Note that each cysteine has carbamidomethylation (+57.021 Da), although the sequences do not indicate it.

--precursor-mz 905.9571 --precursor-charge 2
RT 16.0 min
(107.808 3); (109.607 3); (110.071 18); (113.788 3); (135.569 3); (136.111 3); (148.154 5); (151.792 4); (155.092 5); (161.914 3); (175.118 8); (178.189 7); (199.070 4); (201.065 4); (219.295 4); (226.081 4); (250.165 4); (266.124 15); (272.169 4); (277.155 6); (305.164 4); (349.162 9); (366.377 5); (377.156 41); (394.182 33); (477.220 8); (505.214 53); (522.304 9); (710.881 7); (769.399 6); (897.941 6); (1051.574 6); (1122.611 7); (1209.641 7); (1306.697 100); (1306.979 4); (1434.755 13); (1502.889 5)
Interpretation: [Gln->pyro-Glu]-QQHQPSASSILESLFR
Confidence in the match: fairly high
Next best: none
Modifications: cyclisation to pyroglutamate on the N-terminus | Monoisotopic mass: 1809.9010 Da | Matched intensity: 75% | Cleavages seen: 7 of 15 | Observed mass: 1809.900 Da
Assignments:
(107.808 3) = none; (109.607 3) = none; (110.071 18) = Imm-H; (113.788 3) = none; (135.569 3) = none; (136.111 3) = none; (148.154 5) = none; (151.792 4) = none; (155.092 5) = none; (161.914 3) = none; (175.118 8) = y1; (178.189 7) = none; (199.070 4) = none; (201.065 4) = none; (219.295 4) = none; (226.081 4) = none; (250.165 4) = none; (266.124 15) = int. QH; (272.169 4) = none; (277.155 6) = none; (305.164 4) = none; (349.162 9) = a3; (366.377 5) = none; (377.156 41) = b3; (394.182 33) = int. QHQ; (477.220 8) = a4; (505.214 53) = b4; (522.304 9) = y4; (710.881 7) = none; (769.399 6) = none; (897.941 6) = none; (1051.574 6) = y9; (1122.611 7) = y10; (1209.641 7) = y11; (1306.697 100) = y12; (1306.979 4) = none; (1434.755 13) = y13; (1502.889 5) = none

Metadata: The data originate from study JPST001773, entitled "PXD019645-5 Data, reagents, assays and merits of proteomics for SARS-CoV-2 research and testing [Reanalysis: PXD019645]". Digestion: trypsin. Instrument of acquisition: Orbitrap Fusion Lumos.